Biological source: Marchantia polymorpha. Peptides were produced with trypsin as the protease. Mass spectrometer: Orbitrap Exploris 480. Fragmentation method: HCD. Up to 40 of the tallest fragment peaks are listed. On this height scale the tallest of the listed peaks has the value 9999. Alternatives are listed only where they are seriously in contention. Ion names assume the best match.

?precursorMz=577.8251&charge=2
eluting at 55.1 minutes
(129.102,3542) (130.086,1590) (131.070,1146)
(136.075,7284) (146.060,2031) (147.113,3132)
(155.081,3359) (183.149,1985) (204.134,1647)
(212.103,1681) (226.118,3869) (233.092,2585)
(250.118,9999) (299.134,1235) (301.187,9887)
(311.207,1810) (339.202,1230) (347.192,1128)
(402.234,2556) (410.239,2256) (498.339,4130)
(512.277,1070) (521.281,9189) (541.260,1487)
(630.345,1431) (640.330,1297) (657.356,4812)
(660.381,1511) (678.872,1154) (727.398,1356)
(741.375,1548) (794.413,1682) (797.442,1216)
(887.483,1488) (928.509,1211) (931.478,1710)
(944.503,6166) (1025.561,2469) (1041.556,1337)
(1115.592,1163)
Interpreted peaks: [(147.113, "y1"), (204.134, "y2"), (301.187, "y3"), (402.234, "y4"), (630.345, "y6"), (887.483, "y9"), (944.503, "y10"), (1041.556, "y11"), (521.281, "y11^2"), (129.102, "y1-H2O"), (130.086, "y1-NH3"), (512.277, "y11-H2O^2"), (183.149, "a2"), (212.103, "int PGG"), (299.134, "int PGGS"), (541.260, "int PGGSIE")]
Candidate: LPGGSIEVTPGK 99%
Molecular formula: C51H87N13O17
Precursor mass error: +1.2 ppm
Bond coverage: 8 of 11
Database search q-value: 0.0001
Observed mass: 1153.636 Da